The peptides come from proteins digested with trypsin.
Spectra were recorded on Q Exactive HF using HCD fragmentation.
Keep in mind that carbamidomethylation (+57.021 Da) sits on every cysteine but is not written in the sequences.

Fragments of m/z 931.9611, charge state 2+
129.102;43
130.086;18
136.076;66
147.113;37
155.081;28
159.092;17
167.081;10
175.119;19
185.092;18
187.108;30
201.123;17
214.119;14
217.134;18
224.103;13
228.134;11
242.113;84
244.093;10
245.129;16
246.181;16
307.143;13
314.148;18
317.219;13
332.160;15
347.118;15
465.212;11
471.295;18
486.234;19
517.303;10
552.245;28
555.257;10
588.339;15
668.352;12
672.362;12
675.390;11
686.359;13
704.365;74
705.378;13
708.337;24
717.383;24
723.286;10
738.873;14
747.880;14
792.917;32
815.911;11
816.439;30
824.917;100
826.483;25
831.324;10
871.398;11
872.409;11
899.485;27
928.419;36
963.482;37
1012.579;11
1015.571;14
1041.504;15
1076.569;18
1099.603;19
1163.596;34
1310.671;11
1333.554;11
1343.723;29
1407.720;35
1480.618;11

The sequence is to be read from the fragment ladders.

Neutral precursor mass: 1861.908 Da, from m/z 931.9611 at charge 2+.

From a start of water plus a proton (19.018), the y ions read from the C-terminal end:
y1 147.113: +128.095 = K
y2 246.181: +99.068 = V
y3 317.219: +71.038 = A
y5 517.303: +200.084 = a gap that could be A + E
y6 588.339: +71.036 = A
y7 717.383: +129.044 = E
y8 816.439: +99.056 = V
y9 963.482: +147.043 = M(+15.99)
y10 1076.569: +113.087 = L/I
y11 1163.596: +87.027 = S
y12 1310.671: +147.075 = F
y13 1407.720: +97.049 = P
Delta (MH+ - last y): 455.19 = unidentified residues

Combined: {455.19}PFSLM[Oxidation]VEA{200.084}AVK. These steps give only the mass of each gap. Leu and Ile weigh the same, so both are written L.

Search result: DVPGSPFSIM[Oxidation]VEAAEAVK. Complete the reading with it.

DVPGS accounts for the 455.19 gap (calc. 455.202).
AE accounts for the 200.084 gap (calc. 200.080).
Its calculated mass is 1861.913 Da, and the precursor gives 1861.908.

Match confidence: 0.99
Ions assigned: [(147.113, "y1"), (246.181, "y2"), (317.219, "y3"), (517.303, "y5"), (588.339, "y6"), (717.383, "y7"), (816.439, "y8"), (963.482, "y9"), (1076.569, "y10"), (1163.596, "y11"), (1310.671, "y12"), (1407.720, "y13"), (704.365, "y13 2+"), (747.880, "y14 2+"), (824.917, "y16 2+"), (129.102, "y1-H2O"), (130.086, "y1-NH3"), (899.485, "y9-CH4SO"), (1099.603, "y11-CH4SO"), (1343.723, "y13-CH4SO"), (672.362, "y13-CH4SO 2+"), (738.873, "y14-H2O 2+"), (792.917, "y16-CH4SO 2+"), (815.911, "y16-H2O 2+"), (187.108, "a2"), (224.103, "internal-PGS-H2O"), (242.113, "internal-PGS"), (314.148, "internal-SPF-H2O"), (332.160, "internal-SPF"), (486.234, "internal-PGSPF")]